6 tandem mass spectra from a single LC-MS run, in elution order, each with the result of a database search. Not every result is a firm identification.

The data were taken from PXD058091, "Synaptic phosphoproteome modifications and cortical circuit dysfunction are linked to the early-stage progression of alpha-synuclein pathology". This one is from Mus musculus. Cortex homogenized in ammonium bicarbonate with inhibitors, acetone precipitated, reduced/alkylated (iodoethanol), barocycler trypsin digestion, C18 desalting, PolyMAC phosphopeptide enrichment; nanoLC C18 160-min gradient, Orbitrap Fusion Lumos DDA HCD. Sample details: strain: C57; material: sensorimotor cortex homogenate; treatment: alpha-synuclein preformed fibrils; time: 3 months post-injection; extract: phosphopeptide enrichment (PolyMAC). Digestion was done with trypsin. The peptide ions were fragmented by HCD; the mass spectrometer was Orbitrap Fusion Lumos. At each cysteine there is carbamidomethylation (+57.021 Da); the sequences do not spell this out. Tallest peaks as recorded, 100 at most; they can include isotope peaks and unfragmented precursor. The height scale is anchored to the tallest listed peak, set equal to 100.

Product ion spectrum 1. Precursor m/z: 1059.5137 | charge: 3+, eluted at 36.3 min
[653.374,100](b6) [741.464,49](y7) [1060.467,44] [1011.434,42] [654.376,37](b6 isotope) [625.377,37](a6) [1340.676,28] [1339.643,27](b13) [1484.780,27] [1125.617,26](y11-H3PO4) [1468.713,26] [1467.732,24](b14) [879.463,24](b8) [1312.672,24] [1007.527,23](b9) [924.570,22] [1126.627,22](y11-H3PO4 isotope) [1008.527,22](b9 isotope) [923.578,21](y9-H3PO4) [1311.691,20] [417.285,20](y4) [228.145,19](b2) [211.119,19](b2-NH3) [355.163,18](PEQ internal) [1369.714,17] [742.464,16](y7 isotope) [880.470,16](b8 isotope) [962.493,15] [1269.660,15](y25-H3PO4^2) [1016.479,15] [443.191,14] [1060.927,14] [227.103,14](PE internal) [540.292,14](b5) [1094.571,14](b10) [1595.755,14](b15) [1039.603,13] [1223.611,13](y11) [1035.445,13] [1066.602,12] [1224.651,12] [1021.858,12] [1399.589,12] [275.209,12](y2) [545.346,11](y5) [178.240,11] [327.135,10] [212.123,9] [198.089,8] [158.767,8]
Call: ARPSQLPEQSSSAQQNGSVSDIS[Phospho]PVQAAKK with an M+1 precursor - probable; else ARPSQLPEQSSSAQQN[Deamidated]GSVS[Phospho]DISPVQAAKK - unlikely
Chemical formula: C128H216N41O51P; Residues whose order the peaks leave open: A1-R2, P3-Q5, P7-E8, S11-A13, N16-V19, S20-S23, P24-V25

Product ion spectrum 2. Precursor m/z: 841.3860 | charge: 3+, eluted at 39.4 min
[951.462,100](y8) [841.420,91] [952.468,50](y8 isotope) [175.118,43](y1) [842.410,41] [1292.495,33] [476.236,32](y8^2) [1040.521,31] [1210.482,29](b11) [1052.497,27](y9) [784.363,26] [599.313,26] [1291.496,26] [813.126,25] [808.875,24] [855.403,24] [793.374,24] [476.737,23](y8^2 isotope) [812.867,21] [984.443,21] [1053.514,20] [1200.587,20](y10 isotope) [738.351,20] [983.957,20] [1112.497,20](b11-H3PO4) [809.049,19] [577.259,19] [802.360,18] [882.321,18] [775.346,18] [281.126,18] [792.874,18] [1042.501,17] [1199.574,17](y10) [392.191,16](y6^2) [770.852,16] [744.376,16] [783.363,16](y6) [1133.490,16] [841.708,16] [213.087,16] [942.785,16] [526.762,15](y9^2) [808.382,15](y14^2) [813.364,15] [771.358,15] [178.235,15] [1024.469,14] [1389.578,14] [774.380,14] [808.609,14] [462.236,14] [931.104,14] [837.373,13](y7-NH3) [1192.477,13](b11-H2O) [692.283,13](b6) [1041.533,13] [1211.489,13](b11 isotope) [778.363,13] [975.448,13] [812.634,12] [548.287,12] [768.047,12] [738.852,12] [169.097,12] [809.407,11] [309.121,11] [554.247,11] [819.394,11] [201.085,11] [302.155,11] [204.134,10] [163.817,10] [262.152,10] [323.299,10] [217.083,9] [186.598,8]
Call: SSPRS[Phospho]PTNSSEIFTPAHEENVR - unlikely; else SS[Phospho]PRSPTNSSEIFTPAHEENVR - unlikely; else S[Phospho]SPRSPTNSSEIFTPAHEENVR - unlikely
These differ only in where the modification sits.

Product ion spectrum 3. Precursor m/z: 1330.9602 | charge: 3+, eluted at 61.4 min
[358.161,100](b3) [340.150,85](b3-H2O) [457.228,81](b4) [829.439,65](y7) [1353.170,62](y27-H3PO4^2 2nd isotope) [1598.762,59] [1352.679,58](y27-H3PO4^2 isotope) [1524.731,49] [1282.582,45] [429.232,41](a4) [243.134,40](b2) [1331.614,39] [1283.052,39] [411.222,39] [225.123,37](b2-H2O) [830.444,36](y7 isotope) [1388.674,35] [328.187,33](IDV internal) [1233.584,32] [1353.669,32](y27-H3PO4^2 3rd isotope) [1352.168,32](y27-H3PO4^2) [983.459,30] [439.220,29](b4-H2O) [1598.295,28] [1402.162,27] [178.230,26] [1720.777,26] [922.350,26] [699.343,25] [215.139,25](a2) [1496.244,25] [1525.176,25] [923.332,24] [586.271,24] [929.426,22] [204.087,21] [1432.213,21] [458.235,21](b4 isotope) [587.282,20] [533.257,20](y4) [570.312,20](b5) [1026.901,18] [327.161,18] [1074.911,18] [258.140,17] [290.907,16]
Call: EIDVLEFGESAPAASKEN[Deamidated]SAAPSPGRPQS[Phospho]ASPAKEEQK - unlikely; else EIDVLEFGESAPAASKENSAAPSPGRPQSAS[Phospho]PAKEEQK with an M+1 precursor - unlikely; else EIDVLEFGESAPAASKENSAAPSPGRPQ[Deamidated]S[Phospho]ASPAKEEQK - unlikely; else EIDVLEFGESAPAASKENSAAPS[Phospho]PGRPQSASPAKEEQK with an M+1 precursor - unlikely

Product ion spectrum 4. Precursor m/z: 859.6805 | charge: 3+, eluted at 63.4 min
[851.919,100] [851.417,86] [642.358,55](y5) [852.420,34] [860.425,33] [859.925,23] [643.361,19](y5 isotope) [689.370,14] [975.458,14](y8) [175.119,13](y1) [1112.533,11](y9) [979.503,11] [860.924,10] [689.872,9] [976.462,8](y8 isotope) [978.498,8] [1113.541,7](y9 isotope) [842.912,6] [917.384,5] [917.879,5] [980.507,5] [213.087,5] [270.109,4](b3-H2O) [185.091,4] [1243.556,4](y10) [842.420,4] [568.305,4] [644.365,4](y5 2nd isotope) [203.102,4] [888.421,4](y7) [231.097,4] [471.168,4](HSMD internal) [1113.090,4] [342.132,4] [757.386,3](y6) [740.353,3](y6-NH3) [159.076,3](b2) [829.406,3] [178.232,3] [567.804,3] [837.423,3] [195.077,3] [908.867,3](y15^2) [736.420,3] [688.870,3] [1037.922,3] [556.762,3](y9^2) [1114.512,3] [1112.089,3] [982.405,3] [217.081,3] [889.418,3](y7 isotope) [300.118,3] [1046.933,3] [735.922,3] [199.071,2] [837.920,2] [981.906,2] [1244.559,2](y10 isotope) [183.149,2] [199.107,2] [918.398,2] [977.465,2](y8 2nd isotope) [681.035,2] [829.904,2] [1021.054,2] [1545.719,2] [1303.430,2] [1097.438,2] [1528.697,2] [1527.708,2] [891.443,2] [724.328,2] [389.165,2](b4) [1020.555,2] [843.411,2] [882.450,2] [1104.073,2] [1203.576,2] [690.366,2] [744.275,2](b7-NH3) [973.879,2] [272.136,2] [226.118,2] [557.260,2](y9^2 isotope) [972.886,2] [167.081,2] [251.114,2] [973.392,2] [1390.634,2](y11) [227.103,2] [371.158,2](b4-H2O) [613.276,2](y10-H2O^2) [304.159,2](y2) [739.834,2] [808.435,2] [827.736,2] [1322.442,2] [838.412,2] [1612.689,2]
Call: ASETEENGS[Phospho]DSFMHSMDPQLER - possible; else ASETEENGSDS[Phospho]FMHSMDPQLER - unlikely
These differ only in where the modification sits.

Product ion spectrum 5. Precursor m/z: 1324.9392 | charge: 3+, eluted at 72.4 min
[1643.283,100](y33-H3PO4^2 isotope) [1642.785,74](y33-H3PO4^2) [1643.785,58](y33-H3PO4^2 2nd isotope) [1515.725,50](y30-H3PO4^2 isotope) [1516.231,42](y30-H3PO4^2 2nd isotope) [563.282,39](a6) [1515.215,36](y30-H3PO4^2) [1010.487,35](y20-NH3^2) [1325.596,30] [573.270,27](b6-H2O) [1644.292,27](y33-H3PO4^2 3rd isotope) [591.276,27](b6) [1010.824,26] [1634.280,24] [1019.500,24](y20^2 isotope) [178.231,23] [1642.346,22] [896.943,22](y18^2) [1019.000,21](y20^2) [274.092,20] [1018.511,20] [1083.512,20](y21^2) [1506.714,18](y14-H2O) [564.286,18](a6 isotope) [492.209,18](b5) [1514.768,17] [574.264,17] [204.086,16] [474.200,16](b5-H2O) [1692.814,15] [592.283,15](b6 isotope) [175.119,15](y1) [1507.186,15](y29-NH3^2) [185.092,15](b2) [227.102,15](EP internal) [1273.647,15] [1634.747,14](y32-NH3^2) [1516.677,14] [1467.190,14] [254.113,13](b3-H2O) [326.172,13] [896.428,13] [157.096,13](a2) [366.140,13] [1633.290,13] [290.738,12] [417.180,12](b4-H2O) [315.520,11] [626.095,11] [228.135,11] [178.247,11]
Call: SPSYGVPSAPPT[Phospho]LEGSAEEPFPGGGEGPRPGPSSEQLN[Deamidated]R - possible; else SPSYGVPSAPPT[Phospho]LEGSAEEPFPGGGEGPRPGPSSEQ[Deamidated]LNR - unlikely

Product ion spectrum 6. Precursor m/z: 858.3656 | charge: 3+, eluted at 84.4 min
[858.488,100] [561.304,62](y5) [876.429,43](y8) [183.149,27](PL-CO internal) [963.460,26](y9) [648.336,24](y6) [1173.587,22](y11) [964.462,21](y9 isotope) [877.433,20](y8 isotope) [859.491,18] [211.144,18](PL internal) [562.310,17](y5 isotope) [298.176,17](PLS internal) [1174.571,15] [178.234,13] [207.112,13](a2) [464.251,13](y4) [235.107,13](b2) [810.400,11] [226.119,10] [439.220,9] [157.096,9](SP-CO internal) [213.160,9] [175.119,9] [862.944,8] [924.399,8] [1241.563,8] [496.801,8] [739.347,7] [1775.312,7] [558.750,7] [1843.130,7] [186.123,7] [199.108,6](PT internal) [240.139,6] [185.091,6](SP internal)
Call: YAY[Phospho]FN[Deamidated]GCSSPTAPLSPMSPPGYK - possible; else YAYFNGCSS[Phospho]PTAPLSPMSPPGYK with an M+1 precursor - unlikely; else YAYFNGCS[Phospho]SPTAPLSPMSPPGYK with an M+1 precursor - unlikely; else YAYFNGCSSPT[Phospho]APLSPMSPPGYK with an M+1 precursor - unlikely